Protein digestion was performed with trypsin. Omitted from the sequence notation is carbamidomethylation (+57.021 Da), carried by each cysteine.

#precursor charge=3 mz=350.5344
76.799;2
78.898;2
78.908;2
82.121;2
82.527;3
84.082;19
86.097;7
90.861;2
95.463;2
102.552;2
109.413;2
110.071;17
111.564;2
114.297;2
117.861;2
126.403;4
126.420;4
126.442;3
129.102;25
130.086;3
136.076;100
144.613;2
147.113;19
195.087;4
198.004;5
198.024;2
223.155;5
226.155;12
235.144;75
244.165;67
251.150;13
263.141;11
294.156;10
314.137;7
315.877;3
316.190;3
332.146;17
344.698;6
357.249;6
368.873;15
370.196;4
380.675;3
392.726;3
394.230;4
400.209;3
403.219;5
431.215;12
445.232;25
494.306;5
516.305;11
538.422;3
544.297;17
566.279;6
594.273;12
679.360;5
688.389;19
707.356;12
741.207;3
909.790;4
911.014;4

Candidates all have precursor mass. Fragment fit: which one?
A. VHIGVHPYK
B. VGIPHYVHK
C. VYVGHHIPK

Candidate C. A count of matched b and y ions gives 2 for A, 1 for B and 9 for C.

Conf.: 0.99
Peak assignments: immonium Y at 136.076; a2 at 235.144; y2 at 244.165; internal GHHI at 445.232; y1-H2O at 129.102; y6 at 688.389; y1 at 147.113; immonium K-NH3 at 84.082; internal GHH at 332.146; immonium H at 110.071; internal HI at 251.150; y2-H2O at 226.155; internal VGHH at 431.215; b2 at 263.141; internal VGH at 294.156; immonium L/I at 86.097; y6 2+ at 344.698; y3 at 357.249; y4 at 494.306; internal HI-CO at 223.155; y7 2+ at 394.230; internal GH at 195.087; y1-NH3 at 130.086; y5 2+ at 316.190